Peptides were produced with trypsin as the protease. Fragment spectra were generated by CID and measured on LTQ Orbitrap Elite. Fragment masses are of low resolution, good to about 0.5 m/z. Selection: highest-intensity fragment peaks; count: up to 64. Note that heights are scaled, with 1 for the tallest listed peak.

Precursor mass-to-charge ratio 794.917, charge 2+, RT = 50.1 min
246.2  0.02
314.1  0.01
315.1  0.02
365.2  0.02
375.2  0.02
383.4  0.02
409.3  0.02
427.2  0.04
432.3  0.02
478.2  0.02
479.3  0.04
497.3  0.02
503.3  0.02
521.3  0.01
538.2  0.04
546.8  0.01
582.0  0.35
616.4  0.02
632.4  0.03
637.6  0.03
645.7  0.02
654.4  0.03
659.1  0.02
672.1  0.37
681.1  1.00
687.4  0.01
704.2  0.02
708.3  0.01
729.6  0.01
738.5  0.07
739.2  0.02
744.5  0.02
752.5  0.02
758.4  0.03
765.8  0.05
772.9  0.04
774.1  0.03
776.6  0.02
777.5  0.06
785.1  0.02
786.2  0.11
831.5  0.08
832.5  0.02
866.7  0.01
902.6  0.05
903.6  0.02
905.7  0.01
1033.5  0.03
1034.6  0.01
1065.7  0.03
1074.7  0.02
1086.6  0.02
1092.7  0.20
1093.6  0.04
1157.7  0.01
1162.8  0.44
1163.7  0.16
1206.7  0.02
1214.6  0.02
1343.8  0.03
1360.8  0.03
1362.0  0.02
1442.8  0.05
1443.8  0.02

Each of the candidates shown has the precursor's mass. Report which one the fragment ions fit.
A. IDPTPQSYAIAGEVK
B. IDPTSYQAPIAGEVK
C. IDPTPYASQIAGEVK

The answer is C. Match counts for b and y ions: 21 for A, 18 for B and 23 for C.

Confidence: 99%
Fragment matches:
427.2 → b4
432.3 → y4
503.3 → y5
582.0 → y11^2+
616.4 → y6
632.4 → y12^2+
672.1 → y13-H2O^2+
681.1 → y13^2+
738.5 → y14^2+
758.4 → b7
786.2 → precursor-H2O^2+
831.5 → y8
832.5 → y8 M+1
902.6 → y9
903.6 → y9 M+1
1065.7 → y10
1086.6 → b10
1162.8 → y11
1163.7 → y11 M+1
1214.6 → b12
1360.8 → y13
1362.0 → y13 M+1
1442.8 → b14
1443.8 → b14 M+1